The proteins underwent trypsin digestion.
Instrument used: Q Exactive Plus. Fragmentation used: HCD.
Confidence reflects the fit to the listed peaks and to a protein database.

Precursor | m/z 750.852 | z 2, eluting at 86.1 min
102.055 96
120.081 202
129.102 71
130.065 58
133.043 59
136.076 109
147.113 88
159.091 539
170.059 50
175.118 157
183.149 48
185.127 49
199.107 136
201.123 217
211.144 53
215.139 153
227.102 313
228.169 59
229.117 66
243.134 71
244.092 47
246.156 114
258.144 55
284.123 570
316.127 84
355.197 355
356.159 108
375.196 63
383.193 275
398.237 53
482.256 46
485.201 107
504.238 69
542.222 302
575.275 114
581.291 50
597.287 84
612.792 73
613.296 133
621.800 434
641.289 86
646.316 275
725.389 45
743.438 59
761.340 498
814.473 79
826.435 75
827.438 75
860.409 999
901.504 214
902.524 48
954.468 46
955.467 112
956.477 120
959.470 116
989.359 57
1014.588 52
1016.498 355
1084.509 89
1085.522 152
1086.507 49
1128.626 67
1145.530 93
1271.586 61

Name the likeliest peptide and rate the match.
[Gln->pyro-Glu]-QFPEGVVDAAEEAR
Confidence: confident

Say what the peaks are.
y1 = 175.118, y2 = 246.156, y3 = 375.196, y4 = 504.238, y5 = 575.275, y6 = 646.316, y7 = 761.340, y8 = 860.409, y9 = 959.470, y10 = 1016.498, y11 = 1145.530, y12²⁺ = 621.800, b3 = 356.159, b4 = 485.201, b5 = 542.222, b6 = 641.289, y12-H2O²⁺ = 612.792, a6 = 613.296, internal-PE-CO = 199.107, internal-PE = 227.102, internal-PEG = 284.123, internal-PEGV = 383.193, internal-PEGVV = 482.256, internal-PEGVVD = 597.287, immonium E = 102.055, immonium F = 120.081